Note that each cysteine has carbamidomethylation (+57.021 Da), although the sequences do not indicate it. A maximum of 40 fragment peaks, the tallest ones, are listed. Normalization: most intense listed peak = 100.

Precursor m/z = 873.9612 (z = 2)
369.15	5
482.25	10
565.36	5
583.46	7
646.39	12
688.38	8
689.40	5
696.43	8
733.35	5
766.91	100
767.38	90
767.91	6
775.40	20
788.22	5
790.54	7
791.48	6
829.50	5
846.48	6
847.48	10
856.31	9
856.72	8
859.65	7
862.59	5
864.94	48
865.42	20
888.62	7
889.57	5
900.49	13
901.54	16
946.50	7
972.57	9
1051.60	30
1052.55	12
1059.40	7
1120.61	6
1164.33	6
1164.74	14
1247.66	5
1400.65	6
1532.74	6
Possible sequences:
1) ITPGDVIYIEANSGAVK (prob. 0.90)
Chemical formula: C78H127N19O26; Calculated monoisotopic mass: 1745.9200 Da; Precursor error: -6.9 ppm; Bond coverage: 7 of 16; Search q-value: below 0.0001; Protein match: RuvB-like helicase (AB1Y20_020342, A0AB34JUE7); Residues: 185-201; Observed mass: 1745.908 Da
Matched peaks: 369.15 = b4 | 565.36 = b6-H2O | 583.46 = b6 | 646.39 = y7 | 696.43 = b7 | 766.91 = y15++ | 775.40 = y8 | 859.65 = b8 | 864.94 = precursor-H2O++ | 888.62 = y9 | 972.57 = b9 | 1051.60 = y10 | 1052.55 = y10 iso1 | 1164.74 = y11 | 1532.74 = y15

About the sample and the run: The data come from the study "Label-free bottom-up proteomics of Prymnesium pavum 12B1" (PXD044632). Sample organism: Prymnesium parvum. Sample details: strain: 12B1; material: lyophilized cell pellet; extract: tryptic peptides (urea/SDS lysate). Protein digestion was performed with trypsin. The mass spectrometer used was Orbitrap Fusion, with CID as the fragmentation method. Fragment masses are of low resolution, good to about 0.5 m/z.